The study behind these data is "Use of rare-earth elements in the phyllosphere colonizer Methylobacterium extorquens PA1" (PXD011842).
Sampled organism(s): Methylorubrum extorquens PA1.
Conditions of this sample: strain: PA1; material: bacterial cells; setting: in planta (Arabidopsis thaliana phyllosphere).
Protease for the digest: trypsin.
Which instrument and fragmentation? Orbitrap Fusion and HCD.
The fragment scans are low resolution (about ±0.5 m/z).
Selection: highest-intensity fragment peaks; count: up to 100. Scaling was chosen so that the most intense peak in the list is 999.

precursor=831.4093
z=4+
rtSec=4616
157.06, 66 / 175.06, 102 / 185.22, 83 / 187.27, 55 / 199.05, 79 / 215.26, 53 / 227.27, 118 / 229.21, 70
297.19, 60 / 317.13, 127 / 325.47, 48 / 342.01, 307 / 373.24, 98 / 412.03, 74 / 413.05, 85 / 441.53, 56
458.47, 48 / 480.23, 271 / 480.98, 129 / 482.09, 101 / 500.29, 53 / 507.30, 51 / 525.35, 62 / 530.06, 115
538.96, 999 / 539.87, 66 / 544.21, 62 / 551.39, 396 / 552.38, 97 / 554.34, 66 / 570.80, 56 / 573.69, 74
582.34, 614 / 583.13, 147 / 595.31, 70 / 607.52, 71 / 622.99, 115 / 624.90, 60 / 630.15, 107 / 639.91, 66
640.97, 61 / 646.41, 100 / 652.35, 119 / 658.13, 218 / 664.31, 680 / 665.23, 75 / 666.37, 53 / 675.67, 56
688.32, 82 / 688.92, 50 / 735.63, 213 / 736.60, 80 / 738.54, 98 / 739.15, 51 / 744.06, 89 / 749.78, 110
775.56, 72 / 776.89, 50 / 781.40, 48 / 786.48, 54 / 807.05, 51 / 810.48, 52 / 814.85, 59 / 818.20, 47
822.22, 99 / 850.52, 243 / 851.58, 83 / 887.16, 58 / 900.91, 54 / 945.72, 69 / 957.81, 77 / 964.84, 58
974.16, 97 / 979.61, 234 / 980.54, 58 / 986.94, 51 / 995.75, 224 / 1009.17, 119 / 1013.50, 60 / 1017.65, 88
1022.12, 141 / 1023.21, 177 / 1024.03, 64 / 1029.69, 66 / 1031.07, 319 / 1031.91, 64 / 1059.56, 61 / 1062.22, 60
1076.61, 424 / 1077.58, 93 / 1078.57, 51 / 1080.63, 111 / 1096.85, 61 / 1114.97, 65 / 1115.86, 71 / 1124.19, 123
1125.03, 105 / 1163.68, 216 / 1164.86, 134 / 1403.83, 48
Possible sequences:
#1 EGQDLDKDKLTMTLETNGAVSPEDALAYAAR, 99%
Modified residues: none | Molecular formula: C140H228N38O53S | Error: +1.4 ppm | Explained intensity: 55% | Backbone bonds with an ion: 16 of 30 | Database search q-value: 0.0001 | Organism: Methylorubrum extorquens | Observed mass: 3321.608 Da
Fragment assignments: [(175.06, "y1"), (187.27, "b2"), (229.21, "y2-NH3"), (297.19, "b3-H2O"), (317.13, "y3"), (480.23, "y4"), (525.35, "b5-H2O"), (538.96, "y10++"), (551.39, "y5"), (552.38, "y5 isotope"), (582.34, "y11++"), (646.41, "y6-H2O"), (664.31, "y6"), (665.23, "y6 isotope"), (735.63, "y7"), (736.60, "y7 isotope"), (738.54, "b13++"), (786.48, "b7"), (850.52, "y8"), (851.58, "y8 isotope"), (979.61, "y9"), (980.54, "y9 isotope"), (995.75, "b18++"), (1022.12, "b19-H2O++"), (1029.69, "b9"), (1031.07, "b19++"), (1076.61, "y10"), (1077.58, "y10 isotope"), (1080.63, "b20++"), (1124.19, "b21++"), (1163.68, "y11"), (1164.86, "y11 isotope")]